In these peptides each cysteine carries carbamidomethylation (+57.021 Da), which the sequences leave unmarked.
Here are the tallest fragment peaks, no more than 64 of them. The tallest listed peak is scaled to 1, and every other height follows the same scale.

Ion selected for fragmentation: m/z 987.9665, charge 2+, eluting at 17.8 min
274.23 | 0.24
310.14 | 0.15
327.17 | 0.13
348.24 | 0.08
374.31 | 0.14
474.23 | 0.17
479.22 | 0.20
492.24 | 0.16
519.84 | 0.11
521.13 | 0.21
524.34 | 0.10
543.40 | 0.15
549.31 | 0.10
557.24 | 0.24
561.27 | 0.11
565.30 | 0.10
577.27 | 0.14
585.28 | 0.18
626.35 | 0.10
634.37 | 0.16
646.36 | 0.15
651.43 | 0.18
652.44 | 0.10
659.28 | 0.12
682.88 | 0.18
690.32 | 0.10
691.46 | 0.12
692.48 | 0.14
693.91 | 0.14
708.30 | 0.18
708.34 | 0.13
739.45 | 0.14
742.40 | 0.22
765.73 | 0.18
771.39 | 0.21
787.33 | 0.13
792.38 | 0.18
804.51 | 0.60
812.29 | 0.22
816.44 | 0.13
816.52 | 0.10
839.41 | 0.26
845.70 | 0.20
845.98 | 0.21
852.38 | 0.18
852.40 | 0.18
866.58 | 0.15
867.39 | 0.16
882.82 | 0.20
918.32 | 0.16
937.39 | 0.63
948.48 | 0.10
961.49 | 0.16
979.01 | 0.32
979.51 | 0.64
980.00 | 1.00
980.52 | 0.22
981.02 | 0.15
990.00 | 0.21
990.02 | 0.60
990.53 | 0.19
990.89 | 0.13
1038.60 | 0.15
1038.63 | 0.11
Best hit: ENTFTDNDPHNFLGVVR (confident, 99%)
Mods: none
Elemental formula: C86H127N25O29
Monoisotopic mass: 1973.9232 Da
Cleavages seen: 7 of 16
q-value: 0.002
Protein's organism: Saccharomyces cerevisiae
Observed mass: 1973.918 Da
Residues whose order the peaks leave open: E1-N2, T3-F4, T5-D6, N7-D8, P9-H10, N11-F12, L13-V15, V16-R17
Fragment matches: {"y2": 274.23, "b3-H2O": 327.17, "b4-H2O": 474.23, "b4": 492.24, "y9²⁺": 519.84, "y5": 543.40, "a5": 565.30, "b6-H2O or y6": 690.32, "b6": 708.30, "y13²⁺": 742.40, "y7": 804.51, "y15²⁺": 866.58, "b8": 937.39, "parent-H2O²⁺": 979.01, "y9": 1038.60}

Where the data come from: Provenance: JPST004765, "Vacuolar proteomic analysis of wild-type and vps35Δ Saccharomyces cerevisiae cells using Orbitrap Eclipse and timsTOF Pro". This sample is of Saccharomyces cerevisiae origin. Conditions of this sample: strain: BY4741; material: isolated vacuoles; genotype: wild type; time: stationary phase. Enzyme: trypsin. Expect fragment mass errors of up to 0.5 m/z.